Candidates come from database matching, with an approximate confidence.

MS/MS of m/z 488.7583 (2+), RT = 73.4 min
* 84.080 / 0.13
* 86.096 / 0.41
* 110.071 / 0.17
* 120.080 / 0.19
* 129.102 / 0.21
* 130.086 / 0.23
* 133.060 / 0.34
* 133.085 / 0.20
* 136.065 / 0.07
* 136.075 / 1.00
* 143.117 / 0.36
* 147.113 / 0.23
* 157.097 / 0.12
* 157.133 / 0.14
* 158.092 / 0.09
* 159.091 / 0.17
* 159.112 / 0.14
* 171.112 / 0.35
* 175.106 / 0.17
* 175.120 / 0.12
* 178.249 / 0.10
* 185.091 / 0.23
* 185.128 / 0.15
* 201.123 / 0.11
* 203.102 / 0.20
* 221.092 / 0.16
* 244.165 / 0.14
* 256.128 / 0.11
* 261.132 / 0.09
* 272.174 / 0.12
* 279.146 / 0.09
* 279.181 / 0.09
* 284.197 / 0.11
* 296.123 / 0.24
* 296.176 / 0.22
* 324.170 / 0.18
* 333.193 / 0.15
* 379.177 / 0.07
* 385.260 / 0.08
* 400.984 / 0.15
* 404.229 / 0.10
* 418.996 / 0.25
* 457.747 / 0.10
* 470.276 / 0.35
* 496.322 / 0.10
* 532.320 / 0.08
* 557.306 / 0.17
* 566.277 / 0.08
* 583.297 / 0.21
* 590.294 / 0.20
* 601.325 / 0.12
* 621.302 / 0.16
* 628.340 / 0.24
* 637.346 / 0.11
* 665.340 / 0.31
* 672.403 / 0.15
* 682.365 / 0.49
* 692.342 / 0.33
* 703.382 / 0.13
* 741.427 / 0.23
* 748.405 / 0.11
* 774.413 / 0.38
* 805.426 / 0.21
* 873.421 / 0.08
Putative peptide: TTAIADAWK (confident)
Modified residues: none; Formula: C44H69N11O14; Intensity explained: 25%; Bond coverage: 6 of 8; Measured neutral mass: 975.502 Da; Order not shown by the fragments: A5-D6
Explained peaks:
* 84.080 / 0.13 imm(K-NH3)
* 86.096 / 0.41 imm(L/I)
* 110.071 / 0.17 unknown
* 120.080 / 0.19 unknown
* 129.102 / 0.21 y1-H2O
* 130.086 / 0.23 y1-NH3
* 133.060 / 0.34 unknown
* 133.085 / 0.20 unknown
* 136.065 / 0.07 unknown
* 136.075 / 1.00 unknown
* 143.117 / 0.36 unknown
* 147.113 / 0.23 y1
* 157.097 / 0.12 unknown
* 157.133 / 0.14 unknown
* 158.092 / 0.09 unknown
* 159.091 / 0.17 imm(W)
* 159.112 / 0.14 unknown
* 171.112 / 0.35 unknown
* 175.106 / 0.17 a2
* 175.120 / 0.12 unknown
* 178.249 / 0.10 unknown
* 185.091 / 0.23 b2-H2O
* 185.128 / 0.15 unknown
* 201.123 / 0.11 unknown
* 203.102 / 0.20 b2
* 221.092 / 0.16 unknown
* 244.165 / 0.14 unknown
* 256.128 / 0.11 b3-H2O
* 261.132 / 0.09 unknown
* 272.174 / 0.12 unknown
* 279.146 / 0.09 unknown
* 279.181 / 0.09 unknown
* 284.197 / 0.11 unknown
* 296.123 / 0.24 unknown
* 296.176 / 0.22 unknown
* 324.170 / 0.18 unknown
* 333.193 / 0.15 y2
* 379.177 / 0.07 unknown
* 385.260 / 0.08 unknown
* 400.984 / 0.15 unknown
* 404.229 / 0.10 y3
* 418.996 / 0.25 unknown
* 457.747 / 0.10 unknown
* 470.276 / 0.35 unknown
* 496.322 / 0.10 unknown
* 532.320 / 0.08 unknown
* 557.306 / 0.17 unknown
* 566.277 / 0.08 unknown
* 583.297 / 0.21 unknown
* 590.294 / 0.20 y5
* 601.325 / 0.12 unknown
* 621.302 / 0.16 unknown
* 628.340 / 0.24 unknown
* 637.346 / 0.11 unknown
* 665.340 / 0.31 unknown
* 672.403 / 0.15 unknown
* 682.365 / 0.49 unknown
* 692.342 / 0.33 unknown
* 703.382 / 0.13 y6
* 741.427 / 0.23 unknown
* 748.405 / 0.11 unknown
* 774.413 / 0.38 y7
* 805.426 / 0.21 unknown
* 873.421 / 0.08 unknown

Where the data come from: Recorded for this sample: organism: Saccharomyces cerevisiae. Cleavage enzyme: trypsin. Fragmentation was done with HCD.